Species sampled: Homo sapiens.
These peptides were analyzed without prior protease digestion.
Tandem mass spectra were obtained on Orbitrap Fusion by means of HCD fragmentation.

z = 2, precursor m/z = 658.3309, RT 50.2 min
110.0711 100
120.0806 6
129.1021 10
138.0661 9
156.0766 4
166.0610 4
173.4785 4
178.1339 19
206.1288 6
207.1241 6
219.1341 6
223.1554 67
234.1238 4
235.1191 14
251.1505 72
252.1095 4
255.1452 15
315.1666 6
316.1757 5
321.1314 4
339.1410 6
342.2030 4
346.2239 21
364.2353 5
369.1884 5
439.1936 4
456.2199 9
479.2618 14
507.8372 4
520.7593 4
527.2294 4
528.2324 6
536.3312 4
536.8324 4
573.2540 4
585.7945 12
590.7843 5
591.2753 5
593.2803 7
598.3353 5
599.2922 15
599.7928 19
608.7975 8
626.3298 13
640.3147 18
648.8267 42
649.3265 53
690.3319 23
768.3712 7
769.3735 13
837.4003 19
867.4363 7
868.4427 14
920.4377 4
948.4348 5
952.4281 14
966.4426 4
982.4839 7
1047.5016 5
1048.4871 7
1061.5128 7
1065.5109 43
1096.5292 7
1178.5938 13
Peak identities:
255.1452  y_2
369.1884  y_3
456.2199  y_4
593.2803  y_5
690.3319  y_6
837.4003  y_7
952.4281  y_8
1065.5109  y_9
1178.5938  y_10
251.1505  b_2
364.2353  b_3
479.2618  b_4
626.3298  b_5
1061.5128  b_9
599.7928  b_10^2+
439.1936  y_4-17
1047.5016  y_9-18
1048.4871  y_9-17
346.2239  b_3-18
590.7843  b_10-18^2+
591.2753  b_10-17^2+
223.1554  a_2
598.3353  a_5
649.3265  precursor-18^2+
207.1241  internal PH-28
235.1191  internal PH
252.1095  internal NH
321.1314  internal HSN-18
339.1410  internal HSN
342.2030  internal LLD
573.2540  internal PHSNH
110.0711  imm(H)
120.0806  imm(F)
Possible identities:
1) HLLDFPHSNHV (very high)
Elemental formula: C60H86N18O16
Error: +0.2 ppm
Matched intensity: 69%
Bond coverage: 10 of 10
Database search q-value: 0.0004
Order taken from the database: none
Apparently also in the isolation window: HLM[Oxidation]EIQVNGGTV/2 at m/z 657.33, with y_2 219.1341, b_4 527.2294, b_5 640.3147, b_6 768.3712, b_7 867.4363